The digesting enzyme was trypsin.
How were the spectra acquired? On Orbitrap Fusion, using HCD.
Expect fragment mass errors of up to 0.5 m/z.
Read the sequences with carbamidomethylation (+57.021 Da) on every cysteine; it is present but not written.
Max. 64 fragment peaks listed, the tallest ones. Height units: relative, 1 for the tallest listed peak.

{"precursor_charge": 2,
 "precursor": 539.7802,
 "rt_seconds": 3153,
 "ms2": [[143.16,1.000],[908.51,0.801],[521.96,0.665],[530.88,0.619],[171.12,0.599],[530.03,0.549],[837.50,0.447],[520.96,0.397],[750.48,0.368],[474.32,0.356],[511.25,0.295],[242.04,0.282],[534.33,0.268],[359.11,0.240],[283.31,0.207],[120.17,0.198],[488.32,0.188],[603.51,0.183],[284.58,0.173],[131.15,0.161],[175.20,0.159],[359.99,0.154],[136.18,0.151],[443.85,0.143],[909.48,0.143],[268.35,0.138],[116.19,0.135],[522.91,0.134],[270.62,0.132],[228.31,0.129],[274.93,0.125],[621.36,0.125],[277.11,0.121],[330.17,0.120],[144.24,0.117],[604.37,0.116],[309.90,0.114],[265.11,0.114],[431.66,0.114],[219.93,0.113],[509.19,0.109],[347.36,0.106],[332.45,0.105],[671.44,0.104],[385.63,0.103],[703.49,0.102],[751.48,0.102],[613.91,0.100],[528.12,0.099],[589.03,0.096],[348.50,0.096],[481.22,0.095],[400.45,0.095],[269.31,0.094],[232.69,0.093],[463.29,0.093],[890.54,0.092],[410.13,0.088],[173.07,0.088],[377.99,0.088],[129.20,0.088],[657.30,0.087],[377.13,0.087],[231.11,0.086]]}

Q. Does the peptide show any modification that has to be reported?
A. No reportable modification.

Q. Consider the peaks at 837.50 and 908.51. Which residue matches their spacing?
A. Observed 71.01, residue mass 71.04, matched to alanine (A).

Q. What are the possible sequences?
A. AVASFEDALR 99%

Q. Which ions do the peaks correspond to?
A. [(120.17, "immonium F"), (143.16, "a_2"), (171.12, "b_2"), (175.20, "y_1"), (474.32, "y_4"), (530.88, "precursor-H2O^2+"), (603.51, "y_5"), (750.48, "y_6"), (751.48, "y_6 M+1"), (837.50, "y_7"), (890.54, "y_8-H2O"), (908.51, "y_8"), (909.48, "y_8 M+1")]

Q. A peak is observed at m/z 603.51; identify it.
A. Peak at m/z 603.51, assigned y_5: the last 5 residues (EDALR), charge 1+.

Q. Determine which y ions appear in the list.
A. y1, y4, y5, y6, y7 and y8.

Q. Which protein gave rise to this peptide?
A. Glutathione S-transferase (BK022_20680, A0A1S1P5N8), residues 53 to 62.

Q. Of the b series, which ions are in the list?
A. b2.